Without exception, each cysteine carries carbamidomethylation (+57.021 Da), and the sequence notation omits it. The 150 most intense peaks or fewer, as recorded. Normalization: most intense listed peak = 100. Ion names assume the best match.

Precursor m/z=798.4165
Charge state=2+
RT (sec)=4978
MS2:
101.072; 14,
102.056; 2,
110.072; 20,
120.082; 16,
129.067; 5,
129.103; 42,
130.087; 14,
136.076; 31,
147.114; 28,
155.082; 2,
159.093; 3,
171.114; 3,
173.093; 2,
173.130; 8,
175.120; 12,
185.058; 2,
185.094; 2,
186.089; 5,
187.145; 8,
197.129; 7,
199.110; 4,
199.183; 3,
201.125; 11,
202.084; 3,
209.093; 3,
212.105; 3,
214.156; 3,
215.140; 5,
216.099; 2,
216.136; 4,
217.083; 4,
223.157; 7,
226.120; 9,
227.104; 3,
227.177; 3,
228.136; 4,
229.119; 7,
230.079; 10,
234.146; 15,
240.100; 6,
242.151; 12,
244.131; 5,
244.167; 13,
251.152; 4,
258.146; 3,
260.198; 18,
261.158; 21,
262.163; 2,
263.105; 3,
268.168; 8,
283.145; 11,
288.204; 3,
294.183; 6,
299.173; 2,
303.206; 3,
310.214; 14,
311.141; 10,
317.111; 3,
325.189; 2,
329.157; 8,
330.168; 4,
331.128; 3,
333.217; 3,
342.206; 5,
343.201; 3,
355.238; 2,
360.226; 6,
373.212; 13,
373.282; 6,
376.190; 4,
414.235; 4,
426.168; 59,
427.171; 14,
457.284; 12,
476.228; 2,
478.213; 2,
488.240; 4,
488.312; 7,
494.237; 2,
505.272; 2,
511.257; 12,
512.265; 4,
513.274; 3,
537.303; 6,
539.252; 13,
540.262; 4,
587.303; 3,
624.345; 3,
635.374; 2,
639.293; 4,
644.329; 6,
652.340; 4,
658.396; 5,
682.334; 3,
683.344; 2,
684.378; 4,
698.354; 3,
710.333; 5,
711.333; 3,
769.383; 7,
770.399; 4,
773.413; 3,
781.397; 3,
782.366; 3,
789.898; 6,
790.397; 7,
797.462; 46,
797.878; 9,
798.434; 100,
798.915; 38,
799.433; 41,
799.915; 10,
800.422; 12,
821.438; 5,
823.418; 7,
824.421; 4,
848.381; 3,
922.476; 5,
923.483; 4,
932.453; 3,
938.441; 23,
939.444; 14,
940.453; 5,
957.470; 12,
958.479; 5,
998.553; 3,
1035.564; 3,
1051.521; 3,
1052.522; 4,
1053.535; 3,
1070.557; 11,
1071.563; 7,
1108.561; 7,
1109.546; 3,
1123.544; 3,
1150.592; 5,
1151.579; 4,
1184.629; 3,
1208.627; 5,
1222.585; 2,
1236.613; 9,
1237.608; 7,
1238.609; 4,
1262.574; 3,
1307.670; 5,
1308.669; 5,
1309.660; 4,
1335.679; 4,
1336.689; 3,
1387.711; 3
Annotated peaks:
y1	147.11
y2	261.16
y3	360.23
y6	658.40
y7	773.41
b3	329.16
b4	476.23
b5	639.29
b6	710.33
b7	823.42
b8	938.44
b9	1051.52
b10	1108.56
b11	1236.61
b12	1335.68
y1-H2O	129.10
y1-NH3	130.09
y2-NH3	244.13
y3-NH3	343.20
a6	682.33
prec-NH3(2+)	789.90
int. LGQ	299.17
int. IDL	342.21
int. DFY	426.17
imm Q	101.07
imm F	120.08
imm Y	136.08
y2 M+1	262.16
int. DFY M+1	427.17
a6 M+1	683.34
b6 M+1	711.33
prec-NH3(2+) M+1	790.40
b7 M+1	824.42
b8 M+1	939.44
b8 M+2	940.45
b11 M+1	1237.61
b11 M+2	1238.61
b12 M+1	1336.69
Match: RGDFYAIDLGQVNK (confidence 99%)
PTMs: none; Formula: C71H110N20O22; Organism: Candida albicans
Further peaks fit a co-eluting peptide: DNSQDLTHFGFVSK, 2+, precursor 797.88. Ions: b2 230.08, y2 234.15, b3 317.11, y3 333.22, y5 537.30, y6 684.38, y7 821.44, y9 1035.56, y10 1150.59

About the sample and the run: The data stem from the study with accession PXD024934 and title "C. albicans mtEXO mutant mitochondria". Sample from Candida albicans. Experimental condition: material: isolated mitochondria; extract: FASP trypsin digest. The enzyme used for digestion was trypsin. Tandem mass spectra were obtained on LTQ Orbitrap Elite by means of HCD fragmentation.